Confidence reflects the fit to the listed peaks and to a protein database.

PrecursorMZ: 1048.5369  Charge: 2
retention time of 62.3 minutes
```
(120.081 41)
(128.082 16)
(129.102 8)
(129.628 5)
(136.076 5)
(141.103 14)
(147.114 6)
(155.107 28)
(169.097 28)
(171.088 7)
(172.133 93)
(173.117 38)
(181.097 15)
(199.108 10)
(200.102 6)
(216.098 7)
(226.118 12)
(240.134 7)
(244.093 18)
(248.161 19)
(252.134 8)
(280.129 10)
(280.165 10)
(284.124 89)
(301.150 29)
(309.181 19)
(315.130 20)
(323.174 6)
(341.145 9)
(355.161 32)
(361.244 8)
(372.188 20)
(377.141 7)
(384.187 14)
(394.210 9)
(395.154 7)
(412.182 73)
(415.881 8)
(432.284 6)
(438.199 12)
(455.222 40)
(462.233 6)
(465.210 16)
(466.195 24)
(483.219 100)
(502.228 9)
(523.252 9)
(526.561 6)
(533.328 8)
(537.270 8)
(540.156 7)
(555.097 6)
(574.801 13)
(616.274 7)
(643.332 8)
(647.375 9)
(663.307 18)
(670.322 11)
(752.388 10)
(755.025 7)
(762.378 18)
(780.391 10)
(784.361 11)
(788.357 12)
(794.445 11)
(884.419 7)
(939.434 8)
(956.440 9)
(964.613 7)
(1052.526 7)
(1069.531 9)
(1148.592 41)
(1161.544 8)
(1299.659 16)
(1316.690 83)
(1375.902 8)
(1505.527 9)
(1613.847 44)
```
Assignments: [(147.114, "y1+"), (248.161, "y2+"), (361.244, "y3+"), (432.284, "y4+"), (533.328, "y5+"), (647.375, "y6+"), (794.445, "y7+"), (1148.592, "y10+"), (574.801, "y10++"), (1316.690, "y12+"), (1613.847, "y15+"), (169.097, "b2+"), (284.124, "b3+"), (412.182, "b4+"), (483.219, "b5+"), (780.391, "b8+"), (129.102, "y1-H2O+"), (1299.659, "y12-NH3+"), (395.154, "b4-NH3+"), (465.210, "b5-H2O+"), (466.195, "b5-NH3+"), (663.307, "b7-H2O+"), (762.378, "b8-H2O+"), (141.103, "a2+"), (384.187, "a4+"), (455.222, "a5+"), (752.388, "a8+"), (181.097, "internal PT-H2O"), (199.108, "internal PT"), (200.102, "internal QA"), (216.098, "internal NT"), (226.118, "internal PQ"), (244.093, "internal DQ"), (315.130, "internal ADQ"), (355.161, "internal PQE"), (394.210, "internal PAPQ"), (502.228, "internal PQEF"), (523.252, "internal PAPQE"), (616.274, "internal PQEFN"), (670.322, "internal PAPQEF"), (120.081, "F immonium")]
Match: PADQAPTVPAPQEFNTAITK
Chance of being right: 0.99
Mods: none; Intensity explained: 66%; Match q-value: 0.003; Measured neutral mass: 2095.059 Da

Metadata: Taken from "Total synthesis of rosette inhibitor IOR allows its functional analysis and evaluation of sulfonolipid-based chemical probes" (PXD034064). The study examines the function and protein binding partners of the bacterial sulfonolipid IOR-1A, an inhibitor of rosette formation in the choanoflagellate Salpingoeca rosetta. Synthetic photoaffinity IOR probes were applied to live cells or lysates of S. rosetta and of the bacteria Algoriphagus machipongonensis and Echinicola pacifica. After UV crosslinking, probe-bound proteins were enriched and identified by chemical proteomics. Protease: trypsin.